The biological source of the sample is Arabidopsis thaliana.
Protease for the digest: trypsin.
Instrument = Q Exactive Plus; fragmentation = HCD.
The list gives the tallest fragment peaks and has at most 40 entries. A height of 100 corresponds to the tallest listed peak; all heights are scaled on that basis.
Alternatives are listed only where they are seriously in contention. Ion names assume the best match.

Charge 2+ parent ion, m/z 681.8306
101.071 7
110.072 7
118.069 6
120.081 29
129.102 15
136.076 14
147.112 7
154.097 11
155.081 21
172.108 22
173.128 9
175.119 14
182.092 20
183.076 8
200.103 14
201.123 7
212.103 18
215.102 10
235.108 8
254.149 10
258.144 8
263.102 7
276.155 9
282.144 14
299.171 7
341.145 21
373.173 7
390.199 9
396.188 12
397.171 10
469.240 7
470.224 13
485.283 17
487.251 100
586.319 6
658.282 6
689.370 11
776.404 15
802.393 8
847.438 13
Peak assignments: {"y1 +K": 147.11, "y2 +E": 276.16, "y3 +N": 390.20, "y4 +P": 487.25, "y5 +V": 586.32, "y7 +DT": 802.39, "b2 +QA": 200.10, "b3 +V": 299.17, "y1-H2O": 129.10, "y2-H2O": 258.14, "y3-NH3": 373.17, "y4-H2O": 469.24, "y4-NH3": 470.22, "b2-H2O": 182.09, "b2-NH3": 183.08, "b3-NH3": 282.14, "b4-H2O": 396.19, "b4-NH3": 397.17, "b6-H2O": 658.28, "a1": 101.07, "a2": 172.11, "internal TV-CO": 173.13, "internal TV": 201.12, "internal PN": 212.10, "internal VD": 215.10, "internal DF-CO": 235.11, "internal DF": 263.10, "internal PNE": 341.15, "imm(F)": 120.08}
Possible sequences:
- QAVDFDTVPNEK - 0.99
PTMs: none; Formula: C59H91N15O22; Calculated monoisotopic mass: 1361.6463 Da; Precursor error: +0.2 ppm; Matched intensity: 75%; Bond coverage: 8 of 11; Precursor neutral mass: 1361.647 Da; Residues the ladder does not order: Q1-A2, D4-F5, D6-T7